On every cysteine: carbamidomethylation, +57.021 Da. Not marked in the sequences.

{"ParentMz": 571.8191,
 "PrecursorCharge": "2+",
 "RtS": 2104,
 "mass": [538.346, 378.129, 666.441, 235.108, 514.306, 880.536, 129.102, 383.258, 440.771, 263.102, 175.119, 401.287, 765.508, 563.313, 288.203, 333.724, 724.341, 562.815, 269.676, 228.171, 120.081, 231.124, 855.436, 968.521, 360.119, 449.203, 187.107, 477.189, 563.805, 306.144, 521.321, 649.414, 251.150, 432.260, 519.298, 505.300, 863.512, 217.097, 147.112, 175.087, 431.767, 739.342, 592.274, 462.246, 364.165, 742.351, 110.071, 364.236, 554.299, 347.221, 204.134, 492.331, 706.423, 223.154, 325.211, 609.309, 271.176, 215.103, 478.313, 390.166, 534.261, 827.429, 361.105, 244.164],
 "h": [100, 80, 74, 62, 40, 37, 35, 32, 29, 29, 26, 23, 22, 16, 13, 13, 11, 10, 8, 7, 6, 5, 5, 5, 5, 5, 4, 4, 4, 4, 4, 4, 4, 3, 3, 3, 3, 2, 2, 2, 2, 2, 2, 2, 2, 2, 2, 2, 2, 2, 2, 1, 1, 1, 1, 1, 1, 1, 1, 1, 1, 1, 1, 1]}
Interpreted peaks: 175.119: y1 +R | 288.203: y2 +L | 401.287: y3 +I | 538.346: y4 +H | 269.676: y4^2 | 666.441: y5 +K | 333.724: y5^2 | 765.508: y6 +V | 383.258: y6^2 | 880.536: y7 +D | 440.771: y7^2 | 514.306: y8^2 +F | 263.102: b2 +DF | 378.129: b3 +D | 742.351: b6 +VKH | 855.436: b7 +I | 968.521: b8 +L | 271.176: y2-17 | 521.321: y4-17 | 649.414: y5-17 | 325.211: y5-17^2 | 863.512: y7-17 | 431.767: y7-18^2 | 432.260: y7-17^2 | 505.300: y8-18^2 | 360.119: b3-18 | 724.341: b6-18 | 235.108: a2 | 562.815: prec-18^2 | 187.107: internal DV-28 | 215.103: internal DV | 223.154: internal HI-28 | 228.171: internal VK | 251.150: internal HI | 364.236: internal HIL | 478.313: internal VKHI | 492.331: internal KHIL | 110.071: imm(H) | 120.081: imm(F)
Likeliest peptide: DFDVKHILR - 99%
Modifications: none | Molecular formula: C52H83N15O14 | Calculated mass: 1141.6244 Da | Share of listed intensity explained: 87% | Bonds covered: 8 of 8

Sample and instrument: Fragmentation | HCD. The sample consists of synthetic peptides.